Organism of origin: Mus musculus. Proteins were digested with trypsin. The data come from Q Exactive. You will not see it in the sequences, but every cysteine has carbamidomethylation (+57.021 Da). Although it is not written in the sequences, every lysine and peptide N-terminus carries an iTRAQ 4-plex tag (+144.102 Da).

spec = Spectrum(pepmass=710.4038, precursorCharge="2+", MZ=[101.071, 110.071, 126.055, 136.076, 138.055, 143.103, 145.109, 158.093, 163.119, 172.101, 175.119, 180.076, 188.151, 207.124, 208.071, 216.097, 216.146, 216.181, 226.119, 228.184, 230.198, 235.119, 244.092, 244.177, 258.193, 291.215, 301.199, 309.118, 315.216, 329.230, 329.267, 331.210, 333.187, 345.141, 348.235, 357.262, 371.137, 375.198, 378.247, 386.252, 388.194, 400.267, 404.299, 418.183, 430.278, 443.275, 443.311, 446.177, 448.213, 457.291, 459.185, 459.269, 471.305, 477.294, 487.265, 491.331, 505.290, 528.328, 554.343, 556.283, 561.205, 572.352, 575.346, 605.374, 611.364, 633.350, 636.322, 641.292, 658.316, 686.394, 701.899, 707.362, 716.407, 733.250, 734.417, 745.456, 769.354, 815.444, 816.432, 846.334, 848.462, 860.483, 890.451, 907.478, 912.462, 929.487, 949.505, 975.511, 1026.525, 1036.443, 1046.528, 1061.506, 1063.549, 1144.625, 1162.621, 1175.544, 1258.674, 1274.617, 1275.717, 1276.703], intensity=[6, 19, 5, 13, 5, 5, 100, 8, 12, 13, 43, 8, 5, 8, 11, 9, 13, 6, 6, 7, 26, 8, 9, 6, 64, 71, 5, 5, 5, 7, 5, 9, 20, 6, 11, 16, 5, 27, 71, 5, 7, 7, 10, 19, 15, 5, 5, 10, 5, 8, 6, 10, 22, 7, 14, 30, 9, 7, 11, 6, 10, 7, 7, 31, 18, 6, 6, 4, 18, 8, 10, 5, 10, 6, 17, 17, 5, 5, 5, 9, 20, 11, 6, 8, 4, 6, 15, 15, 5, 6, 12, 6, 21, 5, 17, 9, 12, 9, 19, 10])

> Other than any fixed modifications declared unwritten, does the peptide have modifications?
No modification to report.

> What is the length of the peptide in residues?
Peptide length = 10 residues.

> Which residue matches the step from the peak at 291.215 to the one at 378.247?
The step is 87.032; serine (S) has residue mass 87.032 and matches it.

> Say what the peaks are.
145.109 -> whole tag, 230.198 -> a1, 258.193 -> b1, 291.215 -> y1, 329.267 -> a2, 345.141 -> int TNE, 357.262 -> b2, 378.247 -> y2, 443.311 -> a3, 459.185 -> int NTNE, 471.305 -> b3, 491.331 -> y3, 554.343 -> b4-H2O, 572.352 -> b4, 605.374 -> y4, 686.394 -> b5, 701.899 -> precursor-NH3 2+, 716.407 -> y5-H2O, 734.417 -> y5, 815.444 -> b6, 848.462 -> y6, 912.462 -> b7-NH3, 929.487 -> b7, 949.505 -> y7, 1046.528 -> y8-NH3, 1063.549 -> y8, 1162.621 -> y9

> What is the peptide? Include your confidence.
  LVNTNENLSK - 99%

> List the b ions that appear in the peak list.
b1, b2, b3, b4, b5, b6 and b7.

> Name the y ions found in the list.
y1, y2, y3, y4, y5, y6, y7, y8 and y9.